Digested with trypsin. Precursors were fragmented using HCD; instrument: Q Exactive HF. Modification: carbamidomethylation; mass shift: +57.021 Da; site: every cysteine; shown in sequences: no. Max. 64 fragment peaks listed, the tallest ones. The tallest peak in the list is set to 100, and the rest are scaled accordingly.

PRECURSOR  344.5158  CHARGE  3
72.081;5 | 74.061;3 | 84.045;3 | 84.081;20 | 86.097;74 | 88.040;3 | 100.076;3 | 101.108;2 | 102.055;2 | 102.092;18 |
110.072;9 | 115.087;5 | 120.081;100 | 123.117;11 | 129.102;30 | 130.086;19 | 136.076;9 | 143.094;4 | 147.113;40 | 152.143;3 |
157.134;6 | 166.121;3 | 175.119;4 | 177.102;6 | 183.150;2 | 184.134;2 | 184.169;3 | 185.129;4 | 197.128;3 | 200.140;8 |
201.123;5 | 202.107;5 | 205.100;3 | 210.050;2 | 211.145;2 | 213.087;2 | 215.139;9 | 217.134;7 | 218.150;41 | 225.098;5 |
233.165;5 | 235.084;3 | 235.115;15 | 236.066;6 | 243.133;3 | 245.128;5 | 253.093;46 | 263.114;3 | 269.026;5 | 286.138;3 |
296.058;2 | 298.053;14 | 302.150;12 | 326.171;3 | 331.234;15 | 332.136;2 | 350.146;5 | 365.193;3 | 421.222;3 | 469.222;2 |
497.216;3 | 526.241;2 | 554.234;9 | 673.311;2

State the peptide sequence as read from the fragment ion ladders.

The uncharged mass of the precursor at m/z 344.5158 (3+) is 1030.526 Da.

y ladder, read from the C-terminal end, beginning with water plus a proton (19.018):
y1 147.113: +128.095 = K
y2 218.150: +71.037 = A
y3 331.234: +113.084 = L/I
MH+ minus the last y ion: 700.30 = a stretch that the mass alone does not identify

From the N-terminus, the b series, with one proton (1.007) as its origin:
b2 253.093: +252.086 = a mass that would fit D + H
b3 350.146: +97.053 = P
b4 497.216: +147.070 = F
b5 554.234: +57.018 = G

Across the two ladders, b 554.234 to the complement of y 331.234: 147.07 = F

Together the steps give [gap 252.086]PFGFLAK, with each open stretch written as its mass. Each L may be isoleucine.

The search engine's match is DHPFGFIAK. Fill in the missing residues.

252.086: DH, 252.086 by calculation
Whole peptide: calculated 1030.524 Da, measured 1030.526.

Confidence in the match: 0.99
Assignments: 74.061 [y1 2+] | 84.081 [imm K-NH3] | 86.097 [imm L/I] | 88.040 [a1] | 101.108 [imm K] | 110.072 [imm H] | 120.081 [imm F] | 129.102 [y1-H2O] | 130.086 [y1-NH3] | 147.113 [y1] | 157.134 [int. IA-CO] | 166.121 [y3 2+] | 185.129 [int. IA] | 200.140 [y2-H2O] | 201.123 [y2-NH3] | 217.134 [int. PF-CO] | 218.150 [y2] | 225.098 [a2] | 235.084 [b2-H2O] | 245.128 [int. PF] | 253.093 [b2] | 302.150 [int. PFG] | 331.234 [y3] | 332.136 [b3-H2O] | 350.146 [b3] | 469.222 [a4] | 497.216 [b4] | 526.241 [a5] | 554.234 [b5]